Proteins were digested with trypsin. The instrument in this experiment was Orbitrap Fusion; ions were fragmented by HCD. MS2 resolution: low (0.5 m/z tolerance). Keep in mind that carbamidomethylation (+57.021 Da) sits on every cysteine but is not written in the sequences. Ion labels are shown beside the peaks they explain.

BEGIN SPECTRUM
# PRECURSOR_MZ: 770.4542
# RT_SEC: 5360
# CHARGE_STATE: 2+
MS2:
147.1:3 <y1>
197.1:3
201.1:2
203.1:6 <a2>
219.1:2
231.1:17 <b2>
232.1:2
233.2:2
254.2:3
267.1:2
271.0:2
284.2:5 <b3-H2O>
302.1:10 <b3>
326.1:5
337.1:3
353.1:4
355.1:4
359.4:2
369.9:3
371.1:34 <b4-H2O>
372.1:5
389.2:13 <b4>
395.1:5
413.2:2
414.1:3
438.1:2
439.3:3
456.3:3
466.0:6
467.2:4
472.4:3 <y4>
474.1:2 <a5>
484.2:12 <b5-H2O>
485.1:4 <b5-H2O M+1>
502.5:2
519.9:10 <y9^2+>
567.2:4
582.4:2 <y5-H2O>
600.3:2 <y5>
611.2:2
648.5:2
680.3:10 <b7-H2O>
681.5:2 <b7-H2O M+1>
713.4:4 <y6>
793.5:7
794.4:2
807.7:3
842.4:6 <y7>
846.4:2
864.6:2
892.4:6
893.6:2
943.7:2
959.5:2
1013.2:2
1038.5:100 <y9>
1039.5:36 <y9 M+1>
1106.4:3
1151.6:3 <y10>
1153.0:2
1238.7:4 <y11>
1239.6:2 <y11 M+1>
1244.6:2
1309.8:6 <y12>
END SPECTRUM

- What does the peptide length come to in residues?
  Residues: 14.

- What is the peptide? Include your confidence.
  TEASIPVELQLIVK (0.99)

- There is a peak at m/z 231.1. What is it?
  For m/z 231.1, the assignment is b2: the first 2 residues (TE), charge 1+.

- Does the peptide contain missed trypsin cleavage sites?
  No, none.

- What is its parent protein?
  Sugar-binding domain protein (HMPREF0389_00295, D6GRT9), residues 292 to 305.

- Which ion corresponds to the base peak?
  That peak, m/z 1038.5, is y9: the last 9 residues (PVELQLIVK), charge 1+.